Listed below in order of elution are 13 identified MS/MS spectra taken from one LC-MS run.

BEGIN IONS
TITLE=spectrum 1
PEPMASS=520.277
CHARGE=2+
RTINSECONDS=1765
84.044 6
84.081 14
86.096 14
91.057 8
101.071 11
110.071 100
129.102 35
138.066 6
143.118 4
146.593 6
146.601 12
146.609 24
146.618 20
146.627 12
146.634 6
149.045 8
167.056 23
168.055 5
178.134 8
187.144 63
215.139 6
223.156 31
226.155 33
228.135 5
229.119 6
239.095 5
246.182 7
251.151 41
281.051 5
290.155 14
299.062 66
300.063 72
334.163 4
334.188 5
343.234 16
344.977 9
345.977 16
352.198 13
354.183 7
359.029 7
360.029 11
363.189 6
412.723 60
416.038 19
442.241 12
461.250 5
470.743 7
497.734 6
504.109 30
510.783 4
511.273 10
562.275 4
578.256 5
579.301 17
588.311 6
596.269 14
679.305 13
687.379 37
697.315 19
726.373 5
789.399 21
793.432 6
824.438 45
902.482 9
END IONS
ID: HLTEDTPKV (secure, 99%)
What each peak is:
y_2 +KV	246.182
y_3 +P	343.234
y_7	789.399
y_8 +L	902.482
b_2 +HL	251.151
b_3 +T	352.198
b_5 +ED	596.269
b_6 +T	697.315
b_3-H2O	334.188
b_5-H2O	578.256
b_6-H2O	679.305
a_2	223.156
precursor-H2O++	511.273
Imm-E-H2O	84.044
Imm-K-NH3	84.081
Imm-L/I	86.096
Imm-H	110.071

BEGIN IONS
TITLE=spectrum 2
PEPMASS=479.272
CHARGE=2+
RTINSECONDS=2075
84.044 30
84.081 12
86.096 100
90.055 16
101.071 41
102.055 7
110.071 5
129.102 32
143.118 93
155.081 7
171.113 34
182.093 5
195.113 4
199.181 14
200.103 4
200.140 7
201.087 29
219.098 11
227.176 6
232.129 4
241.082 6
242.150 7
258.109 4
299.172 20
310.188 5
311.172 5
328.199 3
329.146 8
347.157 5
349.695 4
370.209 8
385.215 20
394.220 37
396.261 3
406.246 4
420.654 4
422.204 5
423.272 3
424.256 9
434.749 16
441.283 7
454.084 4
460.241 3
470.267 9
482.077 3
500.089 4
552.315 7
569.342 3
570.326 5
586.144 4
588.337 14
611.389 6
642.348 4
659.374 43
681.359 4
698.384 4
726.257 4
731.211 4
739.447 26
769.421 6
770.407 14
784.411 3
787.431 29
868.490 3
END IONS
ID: GLQAKIQEA (secure, 99%)
What each peak is:
y_1 +A	90.055
y_2 +E	219.098
y_3 +Q	347.157
y_4 +I	460.241
y_5 +K	588.337
y_6 +A	659.374
y_7 +Q	787.431
y_7++	394.220
b_2 +GL	171.113
b_3 +Q	299.172
b_4 +A	370.209
b_6 +KI	611.389
b_7 +Q	739.447
b_8 +E	868.490
b_8++	434.749
y_2-H2O	201.087
y_3-H2O	329.146
y_5-H2O	570.326
y_6-NH3	642.348
y_7-H2O	769.421
y_7-NH3	770.407
y_7-H2O++	385.215
a_2	143.118
precursor-H2O++	470.267
int(QA)	200.103
int(AK)	200.140
int(LQ)	242.150
int(QE)	258.109
int(QAK)	328.199
int(LQAK)	441.283
Imm-E-H2O	84.044
Imm-K-NH3	84.081
Imm-L/I	86.096
Imm-Q	101.071
Imm-E	102.055

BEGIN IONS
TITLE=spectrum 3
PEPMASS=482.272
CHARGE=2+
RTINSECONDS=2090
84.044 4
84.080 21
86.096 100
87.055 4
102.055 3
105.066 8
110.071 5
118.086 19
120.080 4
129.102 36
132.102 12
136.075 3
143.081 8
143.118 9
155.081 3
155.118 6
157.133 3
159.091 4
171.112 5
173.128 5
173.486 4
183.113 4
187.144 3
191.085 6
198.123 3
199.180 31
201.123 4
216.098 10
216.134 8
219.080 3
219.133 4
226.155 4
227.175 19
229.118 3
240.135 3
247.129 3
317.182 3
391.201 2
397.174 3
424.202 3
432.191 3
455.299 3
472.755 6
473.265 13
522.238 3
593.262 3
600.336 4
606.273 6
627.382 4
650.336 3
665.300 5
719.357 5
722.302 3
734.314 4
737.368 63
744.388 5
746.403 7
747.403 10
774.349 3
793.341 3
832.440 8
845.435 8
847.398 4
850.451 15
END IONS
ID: ILSKTSSDL (secure, 99%)
What each peak is:
y_1 +L	132.102
y_2 +D	247.129
y_5 +TSS	522.238
y_6 +K	650.336
y_7 +S	737.368
y_8 +L	850.451
b_2 +IL	227.175
b_8	832.440
y_2-H2O	229.118
y_7-H2O	719.357
a_2	199.180
precursor-H2O++	473.265
int(LS-CO)	173.128
int(LS-H2O)	183.113
int(SK-H2O)	198.123
int(LS)	201.123
int(SK)	216.134
int(SKT)	317.182
Imm-K-NH3	84.080
Imm-L/I	86.096

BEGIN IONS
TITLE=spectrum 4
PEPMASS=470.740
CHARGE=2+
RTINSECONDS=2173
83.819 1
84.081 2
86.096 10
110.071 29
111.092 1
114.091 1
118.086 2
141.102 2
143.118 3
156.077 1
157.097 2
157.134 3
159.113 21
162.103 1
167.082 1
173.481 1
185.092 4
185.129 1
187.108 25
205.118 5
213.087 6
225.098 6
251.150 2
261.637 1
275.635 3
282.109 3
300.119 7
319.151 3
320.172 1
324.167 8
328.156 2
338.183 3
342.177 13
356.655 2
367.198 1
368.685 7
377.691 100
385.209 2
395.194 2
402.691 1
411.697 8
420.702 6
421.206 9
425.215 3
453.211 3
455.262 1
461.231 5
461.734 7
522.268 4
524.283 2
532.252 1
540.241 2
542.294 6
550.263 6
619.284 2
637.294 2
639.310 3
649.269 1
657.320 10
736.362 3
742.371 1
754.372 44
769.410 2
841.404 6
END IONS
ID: VSPDSIHSV (secure, 99%)
What each peak is:
y_1 +V	118.086
y_2 +S	205.118
y_3 +H	342.177
y_4 +I	455.262
y_5 +S	542.294
y_6 +D	657.320
y_7 +P	754.372
y_7++	377.691
y_8 +S	841.404
y_8++	421.206
b_2 +VS	187.108
b_7	736.362
b_7++	368.685
y_3-H2O	324.167
y_5-H2O	524.283
y_6-H2O	639.310
a_2	159.113
precursor-H2O++	461.734
int(SP-CO)	157.097
int(SP-H2O)	167.082
int(SP)	185.092
int(PD)	213.087
int(HS)	225.098
int(IH)	251.150
int(SPD-H2O)	282.109
int(SPD)	300.119
int(SIH-H2O)	320.172
int(SIH)	338.183
int(SIHS)	425.215
int(DSIH)	453.211
int(PDSIH)	550.263
int(PDSIHS)	637.294
Imm-L/I	86.096
Imm-H	110.071

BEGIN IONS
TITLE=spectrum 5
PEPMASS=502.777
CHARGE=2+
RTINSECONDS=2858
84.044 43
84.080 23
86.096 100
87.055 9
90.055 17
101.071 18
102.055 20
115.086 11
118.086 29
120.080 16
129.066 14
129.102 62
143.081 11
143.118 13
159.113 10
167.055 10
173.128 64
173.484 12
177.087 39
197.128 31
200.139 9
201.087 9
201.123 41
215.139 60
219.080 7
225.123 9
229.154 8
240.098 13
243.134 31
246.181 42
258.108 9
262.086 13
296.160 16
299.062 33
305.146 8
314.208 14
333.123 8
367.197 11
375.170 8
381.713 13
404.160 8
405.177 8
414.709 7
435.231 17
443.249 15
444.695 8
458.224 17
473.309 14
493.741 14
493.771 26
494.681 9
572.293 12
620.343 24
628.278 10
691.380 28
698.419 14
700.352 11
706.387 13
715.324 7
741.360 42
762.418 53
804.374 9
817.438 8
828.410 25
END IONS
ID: ELAAM(ox)NIKV (secure, 99%)
What each peak is:
y_1 +V	118.086
y_2 +K	246.181
y_4 +NI	473.309
y_5 +M(ox)	620.343
y_6 +A	691.380
y_7 +A	762.418
y_7++	381.713
b_2 +EL	243.134
y_2-NH3	229.154
y_7-CH4SO	698.419
b_2-H2O	225.123
b_3-H2O	296.160
b_4-H2O	367.197
b_6-H2O	628.278
b_7-H2O	741.360
b_8-H2O++	435.231
a_1	102.055
a_2	215.139
precursor-H2O++	493.771
int(AA-CO)	115.086
int(AA)	143.081
int(AM(ox))	219.080
int(M(ox)N)	262.086
int(AM(ox)N)	333.123
int(M(ox)NI)	375.170
int(AAM(ox)N)	404.160
Imm-E-H2O	84.044
Imm-K-NH3	84.080
Imm-L/I	86.096
Imm-N	87.055
Likely co-fragmented peptide: SLLEEQQSA, 2+, precursor 502.75. Ions: y_1 90.055, y_2 177.087, b_2 201.123, y_3 305.146, b_3 314.208, b_4 443.249, b_5 572.293, b_6 700.352, y_7 804.374, b_7 828.410

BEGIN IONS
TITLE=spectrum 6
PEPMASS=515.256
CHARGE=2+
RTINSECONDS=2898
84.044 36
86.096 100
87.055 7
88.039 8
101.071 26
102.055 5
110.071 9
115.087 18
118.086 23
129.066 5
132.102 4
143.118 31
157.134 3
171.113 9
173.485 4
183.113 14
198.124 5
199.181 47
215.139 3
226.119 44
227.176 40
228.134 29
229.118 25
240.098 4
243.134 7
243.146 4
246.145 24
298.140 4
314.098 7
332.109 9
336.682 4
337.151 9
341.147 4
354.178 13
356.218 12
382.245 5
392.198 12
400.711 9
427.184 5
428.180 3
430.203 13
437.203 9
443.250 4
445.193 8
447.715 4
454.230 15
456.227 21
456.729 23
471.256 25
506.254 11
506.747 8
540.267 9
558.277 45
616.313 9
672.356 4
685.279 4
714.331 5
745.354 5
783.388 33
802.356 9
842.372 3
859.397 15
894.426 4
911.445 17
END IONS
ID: GLNESM(ox)HLI (secure, 99%)
What each peak is:
y_1 +I	132.102
y_3 +HL	382.245
y_5 +SM(ox)	616.313
y_6 +E	745.354
y_7 +N	859.397
y_7++	430.203
b_2 +GL	171.113
y_7-NH3	842.372
a_2	143.118
precursor-H2O++	506.254
precursor-NH3++	506.747
Imm-E-H2O	84.044
Imm-L/I	86.096
Imm-N	87.055
Imm-E	102.055
Imm-H	110.071
Likely co-fragmented peptide: ILESDPQQV, 2+, precursor 514.77. Ions: y_1 118.086, b_2 227.176, y_2 246.145, b_3 356.218, b_4 443.250, y_4 471.256, b_5 558.277, b_7 783.388, y_7 802.356, b_8 911.445

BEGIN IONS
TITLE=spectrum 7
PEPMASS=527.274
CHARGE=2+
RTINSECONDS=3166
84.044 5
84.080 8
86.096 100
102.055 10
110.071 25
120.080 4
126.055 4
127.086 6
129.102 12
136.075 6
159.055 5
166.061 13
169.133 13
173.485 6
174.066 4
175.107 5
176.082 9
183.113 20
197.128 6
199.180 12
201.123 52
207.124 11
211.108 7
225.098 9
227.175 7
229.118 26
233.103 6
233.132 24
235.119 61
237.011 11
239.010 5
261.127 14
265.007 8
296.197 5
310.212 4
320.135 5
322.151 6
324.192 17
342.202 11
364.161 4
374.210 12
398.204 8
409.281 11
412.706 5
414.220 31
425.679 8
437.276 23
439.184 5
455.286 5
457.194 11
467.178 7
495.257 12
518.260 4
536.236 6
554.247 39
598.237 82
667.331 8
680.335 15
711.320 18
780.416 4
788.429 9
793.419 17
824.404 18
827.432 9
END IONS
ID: M(ox)LLANPHEL (secure, 99%)
What each peak is:
y_3 +HEL	398.204
y_4 +P	495.257
y_6 +AN	680.335
y_7 +L	793.419
b_2 +M(ox)L	261.127
b_3 +L	374.210
b_2-CH4SO	197.128
b_3-CH4SO	310.212
a_2	233.132
int(PHE)	364.161
Imm-E-H2O	84.044
Imm-L/I	86.096
Imm-E	102.055
Imm-H	110.071

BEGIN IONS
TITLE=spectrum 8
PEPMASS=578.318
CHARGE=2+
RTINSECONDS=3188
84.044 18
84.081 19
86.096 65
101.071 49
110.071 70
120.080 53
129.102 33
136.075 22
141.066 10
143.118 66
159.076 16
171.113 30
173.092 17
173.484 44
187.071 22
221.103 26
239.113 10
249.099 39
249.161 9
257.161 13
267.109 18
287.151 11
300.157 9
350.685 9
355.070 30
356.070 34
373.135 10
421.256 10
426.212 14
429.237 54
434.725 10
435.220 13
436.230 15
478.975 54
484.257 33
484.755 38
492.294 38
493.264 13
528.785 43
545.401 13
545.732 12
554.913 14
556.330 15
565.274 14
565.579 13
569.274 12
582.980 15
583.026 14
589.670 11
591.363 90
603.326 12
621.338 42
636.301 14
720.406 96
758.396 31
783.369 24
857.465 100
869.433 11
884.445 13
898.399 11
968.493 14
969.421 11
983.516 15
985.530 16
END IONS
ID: GLQHEGIFRV (secure, 99%)
What each peak is:
y_3 +FRV	421.256
y_5 +GI	591.363
y_6 +E	720.406
y_7 +H	857.465
y_7++	429.237
y_8 +Q	985.530
y_8++	493.264
b_2 +GL	171.113
b_4 +QH	436.230
b_5 +E	565.274
y_2-NH3	257.161
y_8-NH3	968.493
y_8-H2O++	484.257
y_8-NH3++	484.755
a_2	143.118
int(EG-CO)	159.076
int(EG)	187.071
int(HE-CO)	239.113
int(HE-H2O)	249.099
int(HE)	267.109
int(EGI)	300.157
Imm-E-H2O	84.044
Imm-L/I	86.096
Imm-Q	101.071
Imm-H	110.071
Imm-F	120.080

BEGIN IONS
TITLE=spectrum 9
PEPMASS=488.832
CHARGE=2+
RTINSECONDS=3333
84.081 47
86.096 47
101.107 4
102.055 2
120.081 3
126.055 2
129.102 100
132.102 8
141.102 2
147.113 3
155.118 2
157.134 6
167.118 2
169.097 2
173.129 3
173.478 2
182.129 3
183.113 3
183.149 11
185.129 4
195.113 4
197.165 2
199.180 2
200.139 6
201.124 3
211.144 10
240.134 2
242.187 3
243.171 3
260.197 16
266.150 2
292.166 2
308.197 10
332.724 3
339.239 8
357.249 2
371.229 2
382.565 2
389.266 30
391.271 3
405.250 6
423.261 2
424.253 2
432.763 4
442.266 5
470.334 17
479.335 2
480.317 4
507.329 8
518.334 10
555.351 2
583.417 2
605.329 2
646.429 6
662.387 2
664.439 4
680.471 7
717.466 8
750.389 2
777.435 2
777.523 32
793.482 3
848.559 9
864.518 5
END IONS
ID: KAPPIPLKL (secure, 99%)
What each peak is:
y_1 +L	132.102
y_2 +K	260.197
y_4 +PL	470.334
y_5 +I	583.417
y_6 +P	680.471
y_7 +P	777.523
y_7++	389.266
y_8 +A	848.559
b_2 +KA	200.139
b_5 +PPI	507.329
b_7 +PL	717.466
y_2-H2O	242.187
y_2-NH3	243.171
b_2-H2O	182.129
b_2-NH3	183.113
a_1	101.107
a_5	479.335
precursor-NH3++	480.317
int(AP-CO)	141.102
int(PP-CO)	167.118
int(AP)	169.097
int(PI-CO)	183.149
int(PP)	195.113
int(PI)	211.144
int(APP)	266.150
int(PPI)	308.197
int(PLK)	339.239
int(PPIP)	405.250
int(PPIPL)	518.334
int(PPIPLK)	646.429
Imm-K-NH3	84.081
Imm-L/I	86.096

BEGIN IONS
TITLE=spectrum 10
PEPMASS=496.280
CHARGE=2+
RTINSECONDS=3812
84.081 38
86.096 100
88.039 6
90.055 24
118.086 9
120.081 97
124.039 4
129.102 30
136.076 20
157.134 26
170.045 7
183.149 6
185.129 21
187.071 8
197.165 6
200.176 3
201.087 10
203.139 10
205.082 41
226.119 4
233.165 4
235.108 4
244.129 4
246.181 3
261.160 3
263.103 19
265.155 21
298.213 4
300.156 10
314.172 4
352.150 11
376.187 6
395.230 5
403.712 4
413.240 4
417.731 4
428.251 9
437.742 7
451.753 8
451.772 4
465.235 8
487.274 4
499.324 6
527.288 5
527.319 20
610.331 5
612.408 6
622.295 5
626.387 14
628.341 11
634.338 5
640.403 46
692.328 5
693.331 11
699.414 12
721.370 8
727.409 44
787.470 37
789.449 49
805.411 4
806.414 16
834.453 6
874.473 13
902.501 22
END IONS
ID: KVAEVLFDA (probable, 90%)
What each peak is:
y_1 +A	90.055
y_2 +D	205.082
y_3 +F	352.150
y_4 +L	465.235
b_4	428.251
b_5 +V	527.319
b_6 +L	640.403
b_7 +F	787.470
b_8 +D	902.501
b_8++	451.753
y_2-H2O	187.071
a_2	200.176
a_5	499.324
a_6	612.408
precursor-H2O++	487.274
int(AE)	201.087
int(LF-CO)	233.165
int(FD-CO)	235.108
int(LF)	261.160
int(FD)	263.103
int(VAE)	300.156
int(LFD)	376.187
int(AEVL)	413.240
Imm-K-NH3	84.081
Imm-L/I	86.096
Imm-D	88.039
Imm-F	120.081

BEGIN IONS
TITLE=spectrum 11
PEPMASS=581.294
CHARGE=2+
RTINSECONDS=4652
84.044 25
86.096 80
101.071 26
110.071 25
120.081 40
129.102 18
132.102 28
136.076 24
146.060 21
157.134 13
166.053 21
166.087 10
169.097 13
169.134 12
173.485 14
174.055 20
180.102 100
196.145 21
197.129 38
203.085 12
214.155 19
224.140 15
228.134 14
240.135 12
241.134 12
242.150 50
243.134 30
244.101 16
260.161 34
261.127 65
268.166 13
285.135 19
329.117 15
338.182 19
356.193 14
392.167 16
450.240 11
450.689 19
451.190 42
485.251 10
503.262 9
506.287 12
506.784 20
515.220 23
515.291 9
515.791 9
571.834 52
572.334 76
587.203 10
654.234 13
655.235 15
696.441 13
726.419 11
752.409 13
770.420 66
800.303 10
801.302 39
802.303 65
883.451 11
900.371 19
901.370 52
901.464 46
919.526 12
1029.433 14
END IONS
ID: LM(ox)MPAVFHTV (probable, 90%)
What each peak is:
y_3 +HTV	356.193
y_4 +F	503.262
y_7 +PAV	770.420
y_8 +M	901.464
b_2 +LM(ox)	261.127
b_3 +M	392.167
y_3-H2O	338.182
y_4-H2O	485.251
y_7-H2O	752.409
y_8-H2O	883.451
b_2-CH4SO	197.129
int(PAV)	268.166
Imm-L/I	86.096
Imm-H	110.071
Imm-F	120.081

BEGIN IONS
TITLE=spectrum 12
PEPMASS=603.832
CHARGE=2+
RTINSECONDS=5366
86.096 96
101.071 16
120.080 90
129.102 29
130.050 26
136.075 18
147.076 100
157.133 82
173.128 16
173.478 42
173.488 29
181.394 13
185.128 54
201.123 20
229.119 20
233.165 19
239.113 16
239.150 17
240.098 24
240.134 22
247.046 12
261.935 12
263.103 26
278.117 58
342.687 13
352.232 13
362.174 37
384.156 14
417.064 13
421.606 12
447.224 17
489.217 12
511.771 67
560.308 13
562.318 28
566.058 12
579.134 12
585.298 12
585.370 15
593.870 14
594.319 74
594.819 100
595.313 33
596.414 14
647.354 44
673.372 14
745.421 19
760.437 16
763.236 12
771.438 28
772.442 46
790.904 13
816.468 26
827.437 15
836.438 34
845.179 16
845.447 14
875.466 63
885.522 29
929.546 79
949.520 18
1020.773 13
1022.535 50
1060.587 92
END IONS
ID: ALFDIQKIMQ (secure, 99%)
What each peak is:
y_1 +Q	147.076
y_2 +M	278.117
y_5 +QKI	647.354
y_6 +I	760.437
y_7 +D	875.466
y_8 +F	1022.535
y_8++	511.771
b_2 +AL	185.128
b_4 +FD	447.224
b_5 +I	560.308
b_7 +QK	816.468
b_8 +I	929.546
b_9 +M	1060.587
y_1-NH3	130.050
a_2	157.133
precursor-NH3++	595.313
int(DI-CO)	201.123
int(DI)	229.119
int(FD)	263.103
Imm-L/I	86.096
Imm-Q	101.071
Imm-F	120.080

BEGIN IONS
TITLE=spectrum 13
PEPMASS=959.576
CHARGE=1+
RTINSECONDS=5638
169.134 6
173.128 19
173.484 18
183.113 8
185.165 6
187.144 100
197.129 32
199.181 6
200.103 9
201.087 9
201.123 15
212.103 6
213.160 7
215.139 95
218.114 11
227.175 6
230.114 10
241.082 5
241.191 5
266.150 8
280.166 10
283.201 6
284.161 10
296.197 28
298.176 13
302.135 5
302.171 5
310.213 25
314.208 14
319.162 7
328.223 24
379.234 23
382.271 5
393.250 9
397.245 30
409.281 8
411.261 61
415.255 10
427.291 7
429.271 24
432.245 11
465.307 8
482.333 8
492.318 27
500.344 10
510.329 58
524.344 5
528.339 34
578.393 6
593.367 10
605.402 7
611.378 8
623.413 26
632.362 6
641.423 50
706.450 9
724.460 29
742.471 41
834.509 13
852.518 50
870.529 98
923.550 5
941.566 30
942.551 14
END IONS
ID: TLLTVLTQA (secure, 99%)
What each peak is:
y_2 +QA	218.114
y_3 +T	319.162
y_4 +L	432.245
y_6 +TV	632.362
b_2 +TL	215.139
b_3 +L	328.223
b_4 +T	429.271
b_5 +V	528.339
b_6 +L	641.423
b_7 +T	742.471
b_8 +Q	870.529
y_2-H2O	200.103
b_4-H2O	411.261
b_5-H2O	510.329
b_6-H2O	623.413
b_7-H2O	724.460
b_8-H2O	852.518
a_2	187.144
a_5	500.344
precursor-H2O	941.566
precursor-NH3	942.551
int(TV-CO)	173.128
int(TV-H2O)	183.113
int(VL-CO)	185.165
int(LL-CO)	199.181
int(TV)	201.123
int(TQ-H2O)	212.103
int(VL)	213.160
int(LL)	227.175
int(TQ)	230.114
int(LTV-H2O)	296.197
int(LTV)	314.208
int(TVLT)	415.255
int(LLTV)	427.291

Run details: Species sampled: Homo sapiens. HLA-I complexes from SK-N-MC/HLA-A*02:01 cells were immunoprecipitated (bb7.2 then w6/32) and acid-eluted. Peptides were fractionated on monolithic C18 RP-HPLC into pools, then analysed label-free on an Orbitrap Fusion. The sample: run type: fraction series; strain: SK-N-MC expressing HLA-A*02:01; material: cells; health: Ewing sarcoma; treatment: interferon gamma; dose: 100 IU/mL; time: 24 h; extract: HLA class I peptides (bb7.2 immunoprecipitation); fraction: 2. No protease step here; the peptides were measured undigested. Note that the data were acquired on Orbitrap Fusion with HCD fragmentation.